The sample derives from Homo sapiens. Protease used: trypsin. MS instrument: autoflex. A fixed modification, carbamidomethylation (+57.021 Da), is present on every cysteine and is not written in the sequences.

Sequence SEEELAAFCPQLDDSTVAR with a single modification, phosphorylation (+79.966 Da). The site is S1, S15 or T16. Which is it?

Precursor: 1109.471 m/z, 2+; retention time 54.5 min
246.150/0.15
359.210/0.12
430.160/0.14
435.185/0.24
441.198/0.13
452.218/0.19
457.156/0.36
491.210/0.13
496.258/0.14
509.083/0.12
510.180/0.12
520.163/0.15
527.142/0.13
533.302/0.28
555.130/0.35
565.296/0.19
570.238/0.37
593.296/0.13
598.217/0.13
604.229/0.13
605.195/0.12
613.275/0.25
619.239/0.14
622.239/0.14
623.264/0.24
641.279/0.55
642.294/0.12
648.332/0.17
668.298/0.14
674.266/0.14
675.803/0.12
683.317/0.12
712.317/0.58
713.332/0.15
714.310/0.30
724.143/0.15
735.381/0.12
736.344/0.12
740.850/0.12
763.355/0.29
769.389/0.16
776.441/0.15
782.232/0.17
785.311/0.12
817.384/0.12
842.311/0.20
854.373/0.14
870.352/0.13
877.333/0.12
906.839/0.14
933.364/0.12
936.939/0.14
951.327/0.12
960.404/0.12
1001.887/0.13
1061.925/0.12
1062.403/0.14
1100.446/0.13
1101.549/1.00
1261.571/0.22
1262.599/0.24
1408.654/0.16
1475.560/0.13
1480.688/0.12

So it is S1: S(ph)EEELAAFCPQLDDSTVAR. What is seen for b4 at 555.130, y7 at 763.355 and y10 at 1101.549 fits S1 and does not fit S15. When tested against b4 at 555.130, y7 at 763.355 and y10 at 1101.549, the placement at S1 holds and the placement at T16 does not.

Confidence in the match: confident
Ions assigned: 1101.549 [y10], 712.317 [b7-H3PO4], 641.279 [b6-H3PO4], 570.238 [b5-H3PO4], 457.156 [b4-H3PO4], 555.130 [b4], 763.355 [y7], 533.302 [y5], 1261.571 [y11], 648.332 [y6], 1408.654 [y12]